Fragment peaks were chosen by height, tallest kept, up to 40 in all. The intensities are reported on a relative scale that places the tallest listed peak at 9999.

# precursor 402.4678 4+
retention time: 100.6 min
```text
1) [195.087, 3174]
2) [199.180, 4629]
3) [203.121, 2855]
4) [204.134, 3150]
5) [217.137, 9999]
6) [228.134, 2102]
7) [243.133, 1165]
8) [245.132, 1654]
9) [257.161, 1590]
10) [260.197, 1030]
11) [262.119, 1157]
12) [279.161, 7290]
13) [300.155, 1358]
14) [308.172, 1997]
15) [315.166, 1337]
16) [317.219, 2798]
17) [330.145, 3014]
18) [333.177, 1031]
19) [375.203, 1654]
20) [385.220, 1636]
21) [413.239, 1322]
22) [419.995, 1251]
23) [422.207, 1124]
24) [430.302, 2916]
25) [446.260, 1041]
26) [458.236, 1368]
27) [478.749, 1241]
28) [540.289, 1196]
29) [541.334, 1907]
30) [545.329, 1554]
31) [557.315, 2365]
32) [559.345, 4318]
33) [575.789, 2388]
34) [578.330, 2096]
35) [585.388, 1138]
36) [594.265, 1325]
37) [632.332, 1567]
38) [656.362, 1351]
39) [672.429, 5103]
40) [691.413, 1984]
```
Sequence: VMLIGHLGNDPERR
Est. probability: 0.90
Elemental formula: C68H115N23O20S; Precursor error: +0.7 ppm; Share of listed intensity explained: 24%; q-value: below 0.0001; Protein match: Single-stranded DNA-binding protein 1 (ssb1, Q8KB47); Residues: 8-21; Measured neutral mass: 1605.842 Da; Stretches of unproven order: V1-L3, G5-H6, G8-D10, P11-R14
Interpreted peaks:
```text
1) [195.087, 3174] ?
2) [199.180, 4629] ?
3) [203.121, 2855] a2
4) [204.134, 3150] ?
5) [217.137, 9999] ?
6) [228.134, 2102] ?
7) [243.133, 1165] ?
8) [245.132, 1654] ?
9) [257.161, 1590] ?
10) [260.197, 1030] ?
11) [262.119, 1157] ?
12) [279.161, 7290] y4++
13) [300.155, 1358] ?
14) [308.172, 1997] internal-IGH
15) [315.166, 1337] ?
16) [317.219, 2798] ?
17) [330.145, 3014] ?
18) [333.177, 1031] ?
19) [375.203, 1654] ?
20) [385.220, 1636] ?
21) [413.239, 1322] ?
22) [419.995, 1251] ?
23) [422.207, 1124] y7++
24) [430.302, 2916] ?
25) [446.260, 1041] ?
26) [458.236, 1368] ?
27) [478.749, 1241] y8++
28) [540.289, 1196] y4-NH3
29) [541.334, 1907] ?
30) [545.329, 1554] ?
31) [557.315, 2365] y4
32) [559.345, 4318] ?
33) [575.789, 2388] y10++
34) [578.330, 2096] ?
35) [585.388, 1138] ?
36) [594.265, 1325] ?
37) [632.332, 1567] y11++
38) [656.362, 1351] ?
39) [672.429, 5103] ?
40) [691.413, 1984] ?
```
Likely interfering peptide: MLEIGIK, 2+, precursor 402.24. Ions: b2 245.13, y2 260.20, y3 317.22, y4 430.30, y5 559.35, y6 672.43

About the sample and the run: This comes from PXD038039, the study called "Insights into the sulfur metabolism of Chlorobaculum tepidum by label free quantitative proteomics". The specimen is from Chlorobaculum tepidum TLS. Experimental condition: material: whole cell lysate; time: 40 hours post incubation. The peptides come from proteins digested with trypsin. Fragmentation | HCD.